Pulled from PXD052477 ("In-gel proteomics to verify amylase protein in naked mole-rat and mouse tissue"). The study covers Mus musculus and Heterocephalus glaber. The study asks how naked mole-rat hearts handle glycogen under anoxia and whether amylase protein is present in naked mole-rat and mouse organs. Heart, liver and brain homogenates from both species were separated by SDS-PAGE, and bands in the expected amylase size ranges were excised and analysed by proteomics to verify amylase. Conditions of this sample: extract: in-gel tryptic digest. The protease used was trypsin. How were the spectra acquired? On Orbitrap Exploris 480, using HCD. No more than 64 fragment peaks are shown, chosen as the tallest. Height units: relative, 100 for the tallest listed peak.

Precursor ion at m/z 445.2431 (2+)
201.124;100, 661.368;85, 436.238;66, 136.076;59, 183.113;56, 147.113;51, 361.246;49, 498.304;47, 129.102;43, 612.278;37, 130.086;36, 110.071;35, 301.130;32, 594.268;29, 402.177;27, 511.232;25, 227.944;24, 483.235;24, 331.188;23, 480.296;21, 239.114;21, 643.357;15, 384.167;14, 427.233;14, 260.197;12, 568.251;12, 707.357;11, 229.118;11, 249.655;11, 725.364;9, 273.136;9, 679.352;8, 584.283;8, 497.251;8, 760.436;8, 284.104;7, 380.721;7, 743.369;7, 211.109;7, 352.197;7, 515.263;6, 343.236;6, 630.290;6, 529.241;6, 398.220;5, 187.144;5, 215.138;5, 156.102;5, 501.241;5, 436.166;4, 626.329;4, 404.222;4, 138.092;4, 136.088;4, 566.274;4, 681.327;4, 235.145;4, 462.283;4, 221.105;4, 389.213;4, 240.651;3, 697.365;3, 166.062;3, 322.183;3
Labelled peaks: 147.113 (y1 +K); 260.197 (y2 +L); 361.246 (y3 +T); 498.304 (y4 +H); 249.655 (y4(2+)); 661.368 (y5 +Y); 331.188 (y5(2+)); 760.436 (y6 +V); 380.721 (y6(2+)); 229.118 (b2 +EV); 529.241 (b4 +YH); 630.290 (b5 +T); 743.369 (b6 +L); 129.102 (y1-H2O); 130.086 (y1-NH3); 343.236 (y3-H2O); 480.296 (y4-H2O); 240.651 (y4-H2O(2+)); 643.357 (y5-H2O); 322.183 (y5-H2O(2+)); 211.109 (b2-H2O); 511.232 (b4-H2O); 612.278 (b5-H2O); 725.364 (b6-H2O); 201.124 (a2); 436.238 (precursor-H2O(2+)); 187.144 (internal TL-CO); 215.138 (internal TL); 221.105 (internal HT-H2O); 239.114 (internal HT); 273.136 (internal YH-CO); 301.130 (internal YH); 352.197 (internal HTL); 384.167 (internal YHT-H2O); 402.177 (internal YHT); 515.263 (internal YHTL); 110.071 (H immonium); 136.076 (Y immonium)
Top candidate: EVYHTLK
Chance of being right: 99%
PTMs: none
Calculated monoisotopic mass: 888.4705 Da
Share of listed intensity explained: 78%
Bonds covered: 6 of 6